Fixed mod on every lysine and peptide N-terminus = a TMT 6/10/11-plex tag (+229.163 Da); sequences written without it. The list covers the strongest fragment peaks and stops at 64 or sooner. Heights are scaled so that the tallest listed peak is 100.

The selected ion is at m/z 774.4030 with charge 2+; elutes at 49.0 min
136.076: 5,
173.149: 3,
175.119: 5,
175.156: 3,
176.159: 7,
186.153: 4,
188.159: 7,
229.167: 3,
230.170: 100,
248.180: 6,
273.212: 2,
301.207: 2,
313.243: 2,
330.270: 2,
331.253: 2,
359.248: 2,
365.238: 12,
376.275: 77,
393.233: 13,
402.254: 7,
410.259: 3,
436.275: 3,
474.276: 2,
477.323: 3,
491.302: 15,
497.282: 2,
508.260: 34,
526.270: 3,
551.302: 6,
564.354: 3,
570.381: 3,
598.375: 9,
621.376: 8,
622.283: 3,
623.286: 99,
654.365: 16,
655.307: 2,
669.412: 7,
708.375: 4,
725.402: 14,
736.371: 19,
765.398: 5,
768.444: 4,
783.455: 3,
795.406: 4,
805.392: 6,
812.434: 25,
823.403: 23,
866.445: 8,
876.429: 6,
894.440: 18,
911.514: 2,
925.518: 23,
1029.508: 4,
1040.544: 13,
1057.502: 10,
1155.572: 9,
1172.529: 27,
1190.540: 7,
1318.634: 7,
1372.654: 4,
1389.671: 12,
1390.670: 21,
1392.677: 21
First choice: YDDISAYDK
Probability: 99%
Not ruled out: none in contention
Modifications: only the fixed ones | Precursor error: -0.4 ppm | Explained intensity: 76% | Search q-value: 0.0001
Marked peaks: 230.170 tag ion, 623.286 b3, 376.275 y1, 508.260 b2, 1172.529 b8, 812.434 y5, 823.403 b5, 925.518 y6, 736.371 b4, 894.440 b6, 654.365 y3, 491.302 y2, 725.402 y4, 393.233 b1, 1040.544 y7, 365.238 a1, 1057.502 b7, 1155.572 y8, 866.445 a6, 805.392 b5-18, 876.429 b6-18, 765.398 parent-18^2, 136.076 imm Y, 708.375 y4-17, 795.406 y5-17, 1029.508 a7, 474.276 y2-17, 359.248 y1-17

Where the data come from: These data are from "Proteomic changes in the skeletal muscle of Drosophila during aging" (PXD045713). Sample origin: Drosophila melanogaster. Conditions of this sample: run type: fraction series; strain: w1118; material: thorax (skeletal muscle), male; mixed conditions: age 1 week and 8 weeks; fraction: 6. Proteins were digested with trypsin. The instrument was Orbitrap Fusion, and the fragmentation method was HCD.